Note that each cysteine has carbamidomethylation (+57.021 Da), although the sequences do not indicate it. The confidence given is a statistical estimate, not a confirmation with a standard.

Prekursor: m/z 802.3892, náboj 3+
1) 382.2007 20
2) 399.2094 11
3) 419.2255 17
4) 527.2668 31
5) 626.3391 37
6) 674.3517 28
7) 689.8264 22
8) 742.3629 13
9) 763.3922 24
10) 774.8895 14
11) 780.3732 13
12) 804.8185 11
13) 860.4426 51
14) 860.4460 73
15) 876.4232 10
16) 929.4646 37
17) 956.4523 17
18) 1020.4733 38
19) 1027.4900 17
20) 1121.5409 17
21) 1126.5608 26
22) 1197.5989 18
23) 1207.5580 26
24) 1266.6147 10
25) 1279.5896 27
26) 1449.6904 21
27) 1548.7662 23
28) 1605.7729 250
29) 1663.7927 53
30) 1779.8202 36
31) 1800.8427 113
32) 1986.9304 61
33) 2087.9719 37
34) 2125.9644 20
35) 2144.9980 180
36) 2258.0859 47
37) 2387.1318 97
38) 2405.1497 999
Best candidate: FLGTWHDVAVASTCPHVQSHR (almost certain)
PTMs: only the fixed ones; Calculated mass: 2404.1495 Da; Precursor mass error: -1.5 ppm; Bond coverage: 17 of 20; Order not fixed by the main ion series: S12-T13, S19-R21
Assignments:
382.2007  y6++
399.2094  y3+
419.2255  b4+
527.2668  y4+
626.3391  y5+
689.8264  y12++
742.3629  b6+
763.3922  y6+
774.8895  y14++
860.4460  y7+
956.4523  b8+
1020.4733  y8+
1027.4900  b9+
1126.5608  b10+
1197.5989  b11+
1266.6147  b12-H2O+
1279.5896  y11+
1449.6904  y13+
1548.7662  y14+
1663.7927  y15+
1779.8202  b16+
1800.8427  y16+
1986.9304  y17+
2087.9719  y18+
2144.9980  y19+
2258.0859  y20+
2405.1497  precursor+

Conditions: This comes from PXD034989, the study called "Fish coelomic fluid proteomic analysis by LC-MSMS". Proteolysis: trypsin. Instrument of acquisition: timsTOF Pro.